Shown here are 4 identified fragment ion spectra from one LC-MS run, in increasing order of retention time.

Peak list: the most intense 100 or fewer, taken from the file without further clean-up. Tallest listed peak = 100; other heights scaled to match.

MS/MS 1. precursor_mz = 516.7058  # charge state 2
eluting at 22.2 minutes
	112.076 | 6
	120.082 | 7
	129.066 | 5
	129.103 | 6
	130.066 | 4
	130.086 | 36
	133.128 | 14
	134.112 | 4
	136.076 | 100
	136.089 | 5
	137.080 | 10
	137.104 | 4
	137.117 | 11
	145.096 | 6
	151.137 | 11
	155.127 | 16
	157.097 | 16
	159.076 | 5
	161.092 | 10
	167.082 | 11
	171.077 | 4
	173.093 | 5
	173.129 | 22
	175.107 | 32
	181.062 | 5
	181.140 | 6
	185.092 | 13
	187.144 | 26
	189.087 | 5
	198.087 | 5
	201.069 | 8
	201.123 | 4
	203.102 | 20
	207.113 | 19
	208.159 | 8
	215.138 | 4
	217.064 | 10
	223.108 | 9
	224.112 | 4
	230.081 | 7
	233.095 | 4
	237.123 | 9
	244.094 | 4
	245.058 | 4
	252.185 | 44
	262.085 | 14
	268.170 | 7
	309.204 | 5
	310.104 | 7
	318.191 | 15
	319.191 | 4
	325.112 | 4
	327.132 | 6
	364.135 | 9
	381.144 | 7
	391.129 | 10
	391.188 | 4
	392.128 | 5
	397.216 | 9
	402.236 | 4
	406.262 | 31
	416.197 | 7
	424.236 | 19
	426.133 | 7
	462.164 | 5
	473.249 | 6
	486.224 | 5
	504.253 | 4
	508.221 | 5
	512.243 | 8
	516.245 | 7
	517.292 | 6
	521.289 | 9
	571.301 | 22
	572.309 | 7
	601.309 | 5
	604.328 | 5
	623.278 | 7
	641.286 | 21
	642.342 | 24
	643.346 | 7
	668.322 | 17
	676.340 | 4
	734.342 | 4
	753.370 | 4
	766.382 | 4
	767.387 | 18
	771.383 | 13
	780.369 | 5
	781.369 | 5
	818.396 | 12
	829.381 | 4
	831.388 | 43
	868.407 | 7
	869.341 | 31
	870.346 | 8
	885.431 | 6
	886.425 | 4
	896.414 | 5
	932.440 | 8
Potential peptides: {"YC[+125.0477]EDESR[+6.0201]": "90%"}
Protein match: Symplekin (SYMPK, Q92797); Protein positions: 685-691
Peak labels: [(136.08, "Y immonium"), (137.08, "Y immonium iso1"), (181.14, "y1"), (268.17, "y2"), (364.14, "a2"), (392.13, "b2"), (397.22, "y3"), (512.24, "y4"), (623.28, "y5-H2O"), (641.29, "y5"), (869.34, "y6"), (870.35, "y6 iso1")]

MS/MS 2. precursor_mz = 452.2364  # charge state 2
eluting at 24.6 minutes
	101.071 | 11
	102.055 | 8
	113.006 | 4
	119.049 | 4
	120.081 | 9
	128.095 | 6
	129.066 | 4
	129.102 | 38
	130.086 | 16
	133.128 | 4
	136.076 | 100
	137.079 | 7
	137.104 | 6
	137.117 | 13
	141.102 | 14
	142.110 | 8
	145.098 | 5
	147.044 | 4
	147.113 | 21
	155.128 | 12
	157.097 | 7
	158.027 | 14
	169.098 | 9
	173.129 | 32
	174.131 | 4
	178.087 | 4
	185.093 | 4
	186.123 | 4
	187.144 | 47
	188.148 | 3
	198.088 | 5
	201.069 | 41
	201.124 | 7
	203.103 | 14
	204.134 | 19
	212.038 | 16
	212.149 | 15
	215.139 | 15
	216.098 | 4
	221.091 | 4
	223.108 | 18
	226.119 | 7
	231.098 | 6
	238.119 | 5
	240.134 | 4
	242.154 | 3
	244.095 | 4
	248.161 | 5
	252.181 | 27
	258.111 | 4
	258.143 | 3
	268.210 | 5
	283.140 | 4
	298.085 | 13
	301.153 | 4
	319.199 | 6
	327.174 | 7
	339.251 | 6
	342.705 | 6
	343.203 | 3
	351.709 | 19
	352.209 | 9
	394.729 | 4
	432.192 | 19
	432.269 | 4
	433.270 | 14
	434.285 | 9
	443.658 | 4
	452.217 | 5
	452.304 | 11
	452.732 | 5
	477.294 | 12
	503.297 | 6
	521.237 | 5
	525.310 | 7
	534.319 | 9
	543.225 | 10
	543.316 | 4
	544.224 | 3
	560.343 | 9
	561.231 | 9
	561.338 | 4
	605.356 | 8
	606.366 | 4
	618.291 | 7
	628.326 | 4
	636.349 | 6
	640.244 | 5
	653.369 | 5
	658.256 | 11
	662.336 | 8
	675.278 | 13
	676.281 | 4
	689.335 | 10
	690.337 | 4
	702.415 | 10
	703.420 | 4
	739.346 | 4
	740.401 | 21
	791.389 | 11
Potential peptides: {"YSQADALK(+8)": "95%"}
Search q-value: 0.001
Peak labels: [(101.07, "Q immonium"), (136.08, "Y immonium"), (137.08, "Y immonium iso1"), (137.12, "y1-H2O"), (155.13, "y1"), (223.11, "a2"), (268.21, "y2"), (339.25, "y3"), (432.19, "b4-H2O"), (525.31, "y5"), (636.35, "y6-NH3"), (653.37, "y6"), (740.40, "y7")]

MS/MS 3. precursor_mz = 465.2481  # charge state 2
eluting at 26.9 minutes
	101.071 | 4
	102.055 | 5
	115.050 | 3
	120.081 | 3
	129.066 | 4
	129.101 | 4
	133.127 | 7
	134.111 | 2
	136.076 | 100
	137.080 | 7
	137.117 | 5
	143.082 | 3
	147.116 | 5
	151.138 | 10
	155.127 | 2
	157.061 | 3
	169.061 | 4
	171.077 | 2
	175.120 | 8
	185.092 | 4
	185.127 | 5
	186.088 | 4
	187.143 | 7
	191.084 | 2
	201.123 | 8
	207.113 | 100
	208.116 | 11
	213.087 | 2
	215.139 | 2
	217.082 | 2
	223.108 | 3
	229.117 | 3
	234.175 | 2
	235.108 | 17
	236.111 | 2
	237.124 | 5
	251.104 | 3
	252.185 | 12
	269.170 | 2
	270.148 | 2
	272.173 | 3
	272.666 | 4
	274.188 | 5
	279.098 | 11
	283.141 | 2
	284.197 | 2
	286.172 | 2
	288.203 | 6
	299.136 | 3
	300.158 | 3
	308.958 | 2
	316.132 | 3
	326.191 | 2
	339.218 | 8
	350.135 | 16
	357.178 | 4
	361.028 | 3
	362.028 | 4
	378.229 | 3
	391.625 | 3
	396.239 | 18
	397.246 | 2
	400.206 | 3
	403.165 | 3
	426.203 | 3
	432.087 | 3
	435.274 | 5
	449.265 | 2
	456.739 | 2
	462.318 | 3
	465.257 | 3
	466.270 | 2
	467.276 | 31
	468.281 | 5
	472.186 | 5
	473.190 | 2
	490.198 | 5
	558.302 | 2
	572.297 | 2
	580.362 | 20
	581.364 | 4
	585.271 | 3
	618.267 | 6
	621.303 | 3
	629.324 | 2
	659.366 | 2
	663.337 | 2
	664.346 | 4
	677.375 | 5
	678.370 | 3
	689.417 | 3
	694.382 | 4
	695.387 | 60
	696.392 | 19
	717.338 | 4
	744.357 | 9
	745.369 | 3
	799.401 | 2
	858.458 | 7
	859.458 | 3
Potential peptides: {"AYDIAGSTK(+4)": "99%"}
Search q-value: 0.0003; Protein match: DNA topoisomerase 2-alpha (TOP2A, P11388); Protein positions: 243-251
Peak labels: [(101.07, "int. AG-CO"), (129.07, "int. AG"), (133.13, "y1-H2O"), (134.11, "y1-NH3"), (136.08, "Y immonium"), (137.08, "Y immonium iso1"), (151.14, "y1"), (185.13, "int. IA"), (201.12, "int. DI-CO"), (207.11, "a2"), (208.12, "a2 iso1"), (229.12, "int. DI"), (234.18, "y2-H2O"), (235.11, "b2"), (236.11, "b2 iso1"), (251.10, "int. YD-CO"), (252.19, "y2"), (279.10, "int. YD"), (300.16, "int. DIA"), (339.22, "y3"), (350.14, "b3"), (357.18, "int. DIAG"), (378.23, "y4-H2O"), (396.24, "y4"), (397.25, "y4 iso1"), (449.27, "y5-H2O"), (456.74, "parent-NH3^2+"), (467.28, "y5"), (468.28, "y5 iso1"), (580.36, "y6"), (581.36, "y6 iso1"), (677.38, "y7-H2O"), (695.39, "y7"), (696.39, "y7 iso1"), (858.46, "y8"), (859.46, "y8 iso1")]

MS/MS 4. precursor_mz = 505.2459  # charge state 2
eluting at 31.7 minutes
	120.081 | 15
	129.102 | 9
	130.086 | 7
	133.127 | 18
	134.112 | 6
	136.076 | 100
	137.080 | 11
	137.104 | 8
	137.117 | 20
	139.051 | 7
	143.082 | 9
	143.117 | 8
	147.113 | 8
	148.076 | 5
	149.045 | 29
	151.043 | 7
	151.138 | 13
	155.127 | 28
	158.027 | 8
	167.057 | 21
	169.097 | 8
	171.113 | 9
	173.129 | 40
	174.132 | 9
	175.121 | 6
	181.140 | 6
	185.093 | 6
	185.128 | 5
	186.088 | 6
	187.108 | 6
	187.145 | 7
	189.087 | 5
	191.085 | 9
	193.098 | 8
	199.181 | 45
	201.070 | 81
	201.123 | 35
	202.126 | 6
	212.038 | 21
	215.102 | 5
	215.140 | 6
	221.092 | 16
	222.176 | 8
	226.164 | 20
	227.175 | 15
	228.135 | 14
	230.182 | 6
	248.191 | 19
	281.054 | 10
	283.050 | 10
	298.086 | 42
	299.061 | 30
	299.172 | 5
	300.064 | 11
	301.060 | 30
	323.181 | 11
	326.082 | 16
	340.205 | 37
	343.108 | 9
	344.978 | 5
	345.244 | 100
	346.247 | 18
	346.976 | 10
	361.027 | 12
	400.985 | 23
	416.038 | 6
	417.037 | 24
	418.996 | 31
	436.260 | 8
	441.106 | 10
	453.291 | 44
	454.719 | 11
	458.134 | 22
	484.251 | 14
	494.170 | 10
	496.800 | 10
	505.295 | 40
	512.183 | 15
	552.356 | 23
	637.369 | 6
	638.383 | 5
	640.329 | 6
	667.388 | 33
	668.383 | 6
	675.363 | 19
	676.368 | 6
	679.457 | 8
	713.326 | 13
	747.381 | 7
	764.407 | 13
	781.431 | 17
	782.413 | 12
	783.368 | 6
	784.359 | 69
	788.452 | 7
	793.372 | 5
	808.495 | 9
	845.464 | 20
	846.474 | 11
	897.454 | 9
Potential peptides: {"C[+125.0477]NDVINAK[+8.0142]": "90%"}
Protein match: WD repeat and HMG-box DNA-binding protein 1 (WDHD1, O75717); Protein positions: 180-187
Peak labels: [(137.12, "y1-H2O"), (155.13, "y1"), (201.07, "a1"), (226.16, "y2"), (299.17, "int. INA"), (323.18, "y3-NH3"), (326.08, "b2-NH3"), (340.21, "y3"), (343.11, "b2"), (436.26, "y4-NH3"), (441.11, "b3-NH3"), (453.29, "y4"), (458.13, "b3"), (552.36, "y5"), (667.39, "y6"), (764.41, "y7-NH3"), (781.43, "y7")]

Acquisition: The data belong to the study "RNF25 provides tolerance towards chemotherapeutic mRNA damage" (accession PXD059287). The sample is from Homo sapiens. Sample details: strain: HAP1; material: cells; dose: 5 µM; time: 4 hours; extract: diGly (ubiquitin remnant) peptide enrichment. For digestion, trypsin was used. The instrument in this experiment was Q Exactive Plus; ions were fragmented by HCD.